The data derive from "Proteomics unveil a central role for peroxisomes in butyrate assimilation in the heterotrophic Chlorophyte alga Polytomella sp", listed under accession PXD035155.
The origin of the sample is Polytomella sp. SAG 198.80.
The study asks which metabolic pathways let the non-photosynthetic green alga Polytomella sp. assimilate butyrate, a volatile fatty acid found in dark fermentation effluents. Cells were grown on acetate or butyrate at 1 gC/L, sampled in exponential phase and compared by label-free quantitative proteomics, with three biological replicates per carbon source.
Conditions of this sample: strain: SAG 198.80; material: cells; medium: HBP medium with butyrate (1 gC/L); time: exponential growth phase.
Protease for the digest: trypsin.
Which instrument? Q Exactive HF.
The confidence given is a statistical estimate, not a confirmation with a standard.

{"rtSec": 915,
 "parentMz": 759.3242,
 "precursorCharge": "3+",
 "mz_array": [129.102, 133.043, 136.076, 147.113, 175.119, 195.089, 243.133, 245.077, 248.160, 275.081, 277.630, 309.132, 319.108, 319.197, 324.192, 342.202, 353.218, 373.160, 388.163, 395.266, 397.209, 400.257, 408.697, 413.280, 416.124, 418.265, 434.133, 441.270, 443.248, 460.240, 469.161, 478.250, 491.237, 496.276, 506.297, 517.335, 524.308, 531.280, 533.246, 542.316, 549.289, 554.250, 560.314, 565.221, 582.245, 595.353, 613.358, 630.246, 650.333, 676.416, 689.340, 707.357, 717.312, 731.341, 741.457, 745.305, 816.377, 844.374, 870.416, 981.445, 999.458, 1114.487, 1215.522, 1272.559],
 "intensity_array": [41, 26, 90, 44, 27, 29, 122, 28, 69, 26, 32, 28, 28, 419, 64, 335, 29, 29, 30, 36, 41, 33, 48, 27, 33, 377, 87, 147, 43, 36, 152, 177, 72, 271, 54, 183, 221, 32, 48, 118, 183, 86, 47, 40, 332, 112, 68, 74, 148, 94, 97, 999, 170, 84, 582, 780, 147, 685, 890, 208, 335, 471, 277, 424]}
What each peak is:
y1 +K: 147.113
y2 +T: 248.160
y4 +TE: 478.250
y5 +A: 549.289
y6 +T: 650.333
y7 +G: 707.357
y8 +Y: 870.416
y9 +E: 999.458
y10 +D: 1114.487
y11 +T: 1215.522
y12 +G: 1272.559
b2 +GH: 195.089
b3 +N: 309.132
b4 +C[+57.0215]: 469.161
b5 +I: 582.245
b6 +Y: 745.305
b6++: 373.160
b7 +V: 844.374
y1-H2O: 129.102
y4-H2O: 460.240
y5-H2O: 531.280
y7-H2O: 689.340
y9-H2O: 981.445
y9-H2O++: 491.237
b5-NH3: 565.221
b11-H2O++: 630.246
a5: 554.250
a6: 717.312
a7: 816.377
internal-DE: 245.077
internal-NC[+57.0215]: 275.081
internal-C[+57.0215]GT: 319.108
internal-NC[+57.0215]I: 388.163
internal-C[+57.0215]GTD: 434.133
imm(C(cam)): 133.043
imm(Y): 136.076
Match: GHNC[+57.0215]IYVC[+57.0215]GTDEYGTATETK (99%)
Mods: carbamidomethylation on C4 and carbamidomethylation on C8
Chemical formula: C94H142N26O36S2
Monoisotopic mass: 2274.9521 Da
Mass error: -0.6 ppm
Backbone bonds with an ion: 17 of 19
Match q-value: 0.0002
Protein match: methionine--tRNA ligase (PPAR00522_LOCUS8870, A0A7S0UYL9)
Measured neutral mass: 2274.951 Da
Order not fixed by the main ion series: G1-H2, T17-E18